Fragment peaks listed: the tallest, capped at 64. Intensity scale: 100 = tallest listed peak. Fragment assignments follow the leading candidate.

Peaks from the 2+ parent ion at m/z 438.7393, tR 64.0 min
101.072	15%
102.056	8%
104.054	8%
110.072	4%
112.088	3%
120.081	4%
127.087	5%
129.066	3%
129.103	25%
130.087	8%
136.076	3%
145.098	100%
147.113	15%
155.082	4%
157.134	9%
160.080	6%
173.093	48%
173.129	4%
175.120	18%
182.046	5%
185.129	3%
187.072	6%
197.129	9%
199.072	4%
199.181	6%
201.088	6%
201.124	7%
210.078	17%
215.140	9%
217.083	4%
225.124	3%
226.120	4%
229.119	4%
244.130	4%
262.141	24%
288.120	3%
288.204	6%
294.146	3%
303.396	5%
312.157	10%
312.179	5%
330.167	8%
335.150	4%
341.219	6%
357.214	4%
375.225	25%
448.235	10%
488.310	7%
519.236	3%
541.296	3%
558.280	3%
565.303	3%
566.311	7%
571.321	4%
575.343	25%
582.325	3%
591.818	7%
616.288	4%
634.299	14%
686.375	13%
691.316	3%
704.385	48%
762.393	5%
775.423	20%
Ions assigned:
ion	m/z
a2	145.098
y6	704.385
b2	173.093
y3	375.225
y1-H2O	129.103
y5	575.343
y2	262.141
y7	775.423
y1	147.113
y6-H2O	686.375
internal ESI-H2O	312.157
immonium E	102.056
y1-NH3	130.087
internal ESI	330.167
y4	488.310
internal SI	201.124
internal AE	201.088
internal SI-CO	173.129
internal ES-H2O	199.072
y2-H2O	244.130
b2-H2O	155.082
y3-H2O	357.214
internal LD	229.119
internal ES	217.083
internal AES	288.120
Possible sequences:
1. TAESILDK	99%
Error: +4.6 ppm | Intensity explained: 65% | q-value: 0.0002 | Source protein: Small ribosomal subunit protein bS6m (mRpS6, Q9VZD5) | Residues: 25-32 | Species: Drosophila melanogaster

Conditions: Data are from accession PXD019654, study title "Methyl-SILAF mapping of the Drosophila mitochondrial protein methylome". The sample material stems from Drosophila melanogaster. The study maps mitochondrial protein methylation in Drosophila larvae using stable isotope labelling of amino acids in flies (methyl-SILAF) on holidic food. These runs appear to test whether folate species contribute methyl groups to proteins: larvae were fed heavy-labelled serine and total lysates were compared with a background run. The peptides come from proteins digested with trypsin. Ions fragmented via HCD.